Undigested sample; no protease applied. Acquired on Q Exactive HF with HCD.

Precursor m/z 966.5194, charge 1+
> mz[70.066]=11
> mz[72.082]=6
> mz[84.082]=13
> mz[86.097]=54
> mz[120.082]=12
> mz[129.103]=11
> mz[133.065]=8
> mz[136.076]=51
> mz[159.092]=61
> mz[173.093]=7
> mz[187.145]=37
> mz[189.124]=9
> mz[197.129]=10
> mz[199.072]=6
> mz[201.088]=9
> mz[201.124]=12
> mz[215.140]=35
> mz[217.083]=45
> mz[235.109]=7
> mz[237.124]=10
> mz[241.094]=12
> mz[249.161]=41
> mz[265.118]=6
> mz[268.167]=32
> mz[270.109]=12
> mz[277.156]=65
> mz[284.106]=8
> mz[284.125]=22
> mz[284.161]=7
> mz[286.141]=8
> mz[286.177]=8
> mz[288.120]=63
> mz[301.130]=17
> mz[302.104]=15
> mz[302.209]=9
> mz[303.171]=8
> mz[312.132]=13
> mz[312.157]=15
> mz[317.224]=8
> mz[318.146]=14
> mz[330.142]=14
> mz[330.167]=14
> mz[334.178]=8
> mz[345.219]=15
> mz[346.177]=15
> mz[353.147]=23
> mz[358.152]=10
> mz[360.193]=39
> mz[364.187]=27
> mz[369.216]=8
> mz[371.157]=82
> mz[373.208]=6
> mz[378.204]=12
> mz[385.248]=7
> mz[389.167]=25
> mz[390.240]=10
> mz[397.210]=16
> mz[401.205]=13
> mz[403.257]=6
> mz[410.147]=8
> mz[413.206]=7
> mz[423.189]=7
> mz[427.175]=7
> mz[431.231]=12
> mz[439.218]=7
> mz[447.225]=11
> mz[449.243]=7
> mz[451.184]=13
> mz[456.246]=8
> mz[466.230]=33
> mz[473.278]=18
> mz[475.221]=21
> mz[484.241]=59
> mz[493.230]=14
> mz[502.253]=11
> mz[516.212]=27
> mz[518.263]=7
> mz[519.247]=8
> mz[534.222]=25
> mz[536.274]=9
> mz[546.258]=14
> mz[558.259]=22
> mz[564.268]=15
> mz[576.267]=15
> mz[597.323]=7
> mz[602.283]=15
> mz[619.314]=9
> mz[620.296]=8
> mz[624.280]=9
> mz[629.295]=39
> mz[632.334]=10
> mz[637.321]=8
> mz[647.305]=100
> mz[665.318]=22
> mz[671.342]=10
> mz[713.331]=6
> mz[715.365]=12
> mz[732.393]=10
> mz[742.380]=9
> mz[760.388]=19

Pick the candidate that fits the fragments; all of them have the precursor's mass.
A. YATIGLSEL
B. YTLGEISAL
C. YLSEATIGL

Answer: C

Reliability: secure, 99%
Ions assigned: 86.10 imm L/I, 136.08 imm Y, 189.12 y2, 249.16 a2, 268.17 int(ATI-H2O), 270.11 int(SEA-H2O), 277.16 b2, 286.18 int(ATI), 288.12 int(SEA), 302.21 y3, 312.16 int(LSE-H2O), 330.17 int(LSE), 364.19 b3, 385.25 y4-H2O, 389.17 int(SEAT), 401.21 int(LSEA), 403.26 y4, 475.22 b4-H2O, 493.23 b4, 536.27 a5, 546.26 b5-H2O, 564.27 b5, 637.32 a6, 647.31 b6-H2O, 665.32 b6, 760.39 b7-H2O